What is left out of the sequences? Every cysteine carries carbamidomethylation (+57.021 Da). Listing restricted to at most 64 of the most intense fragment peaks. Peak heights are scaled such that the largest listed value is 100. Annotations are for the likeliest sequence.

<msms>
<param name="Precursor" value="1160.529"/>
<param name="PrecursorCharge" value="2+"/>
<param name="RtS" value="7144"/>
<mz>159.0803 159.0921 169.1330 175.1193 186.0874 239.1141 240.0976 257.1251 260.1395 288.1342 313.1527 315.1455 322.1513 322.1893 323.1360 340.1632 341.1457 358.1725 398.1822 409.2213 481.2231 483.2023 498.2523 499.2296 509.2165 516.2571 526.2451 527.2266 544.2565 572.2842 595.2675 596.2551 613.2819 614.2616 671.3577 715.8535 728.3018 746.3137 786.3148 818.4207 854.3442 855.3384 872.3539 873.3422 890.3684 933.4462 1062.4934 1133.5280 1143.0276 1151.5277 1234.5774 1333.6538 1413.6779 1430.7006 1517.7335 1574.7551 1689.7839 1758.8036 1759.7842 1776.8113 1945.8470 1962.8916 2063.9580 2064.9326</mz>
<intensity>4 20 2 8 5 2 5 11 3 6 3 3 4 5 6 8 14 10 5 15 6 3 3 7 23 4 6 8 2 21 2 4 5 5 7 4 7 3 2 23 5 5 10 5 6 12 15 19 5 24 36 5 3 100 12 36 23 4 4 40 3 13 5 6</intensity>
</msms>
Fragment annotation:
- 175.12: y1
- 322.19: y2
- 409.22: y3
- 572.28: y4
- 671.36: y5
- 818.42: y6
- 933.45: y7
- 1062.49: y8
- 1133.53: y9
- 1234.58: y10
- 1333.65: y11
- 1430.70: y12
- 715.85: y12++
- 1517.73: y13
- 1574.76: y14
- 1689.78: y15
- 1776.81: y16
- 1962.89: y17
- 2063.96: y18
- 186.09: b2
- 257.13: b3
- 358.17: b4
- 544.26: b5
- 746.31: b7
- 890.37: b9
- 1413.68: y12-NH3
- 1758.80: y16-H2O
- 1759.78: y16-NH3
- 239.11: b3-H2O
- 240.10: b3-NH3
- 340.16: b4-H2O
- 341.15: b4-NH3
- 526.25: b5-H2O
- 527.23: b5-NH3
- 613.28: b6-H2O
- 614.26: b6-NH3
- 728.30: b7-H2O
- 786.31: b8-NH3
- 872.35: b9-H2O
- 873.34: b9-NH3
- 516.26: a5
- 1151.53: precursor-H2O++
- 260.14: internal TW-CO
- 288.13: internal TW
- 159.09: imm. W
Proposed sequence: QGATWSDGSPVTAEDFVYSFR [confident, 99%]
Modifications: none
Elemental formula: C104H146N26O35
Matched intensity: 85%
Order taken from the database: Q1-G2

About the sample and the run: Cleaved with trypsin. Recorded on Q Exactive.